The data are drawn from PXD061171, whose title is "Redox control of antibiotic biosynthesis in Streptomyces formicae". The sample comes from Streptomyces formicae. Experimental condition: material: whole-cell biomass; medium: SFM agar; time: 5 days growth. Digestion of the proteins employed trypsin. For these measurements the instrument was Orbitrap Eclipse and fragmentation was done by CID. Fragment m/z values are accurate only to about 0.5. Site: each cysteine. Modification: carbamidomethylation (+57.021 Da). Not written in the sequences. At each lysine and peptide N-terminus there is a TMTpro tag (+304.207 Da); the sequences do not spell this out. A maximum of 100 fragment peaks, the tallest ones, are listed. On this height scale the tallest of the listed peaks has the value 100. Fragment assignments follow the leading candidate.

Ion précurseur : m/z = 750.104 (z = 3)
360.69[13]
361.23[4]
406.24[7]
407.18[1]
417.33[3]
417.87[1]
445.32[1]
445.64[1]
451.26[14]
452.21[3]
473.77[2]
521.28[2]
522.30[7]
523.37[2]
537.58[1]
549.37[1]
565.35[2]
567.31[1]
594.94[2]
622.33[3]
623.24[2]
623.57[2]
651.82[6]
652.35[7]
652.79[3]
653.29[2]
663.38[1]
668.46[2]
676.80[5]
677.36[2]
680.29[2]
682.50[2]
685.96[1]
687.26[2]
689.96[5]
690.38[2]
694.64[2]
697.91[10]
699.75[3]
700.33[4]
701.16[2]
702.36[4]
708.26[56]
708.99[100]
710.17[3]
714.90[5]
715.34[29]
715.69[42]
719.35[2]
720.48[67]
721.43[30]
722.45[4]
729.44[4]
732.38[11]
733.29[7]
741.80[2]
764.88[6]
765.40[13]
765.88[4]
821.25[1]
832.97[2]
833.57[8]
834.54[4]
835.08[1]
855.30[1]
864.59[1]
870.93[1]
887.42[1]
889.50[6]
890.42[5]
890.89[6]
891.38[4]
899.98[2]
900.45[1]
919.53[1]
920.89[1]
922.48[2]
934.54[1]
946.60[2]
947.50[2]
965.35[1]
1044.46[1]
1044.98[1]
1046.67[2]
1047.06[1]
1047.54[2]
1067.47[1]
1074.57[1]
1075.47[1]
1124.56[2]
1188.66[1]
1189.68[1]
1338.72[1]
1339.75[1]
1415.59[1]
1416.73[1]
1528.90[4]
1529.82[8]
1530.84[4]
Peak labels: {"451.26": "y1+ +K", "522.30": "y2+ +A", "720.48": "y4+ +PT", "360.69": "y4++", "833.57": "y5+ +L", "417.33": "y5++", "406.24": "b1+ +T", "889.50": "b5+", "594.94": "b8++ +GQN", "708.26": "b10++ +NL", "1528.90": "b11+ +L", "765.40": "b11++", "702.36": "y4-H2O+", "407.18": "b1+ M+1", "452.21": "y1+ M+1", "523.37": "y2+ M+1", "721.43": "y4+ M+1", "834.54": "y5+ M+1"}
Match: TPCLLGQNNLLPTAK
Chance of being right: 0.99
Chemical formula: C87[13C]14H172N22[15N]4O28S | Matched intensity: 40% | Bonds covered: 7 of 14 | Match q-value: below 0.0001 | Measured neutral mass: 2247.290 Da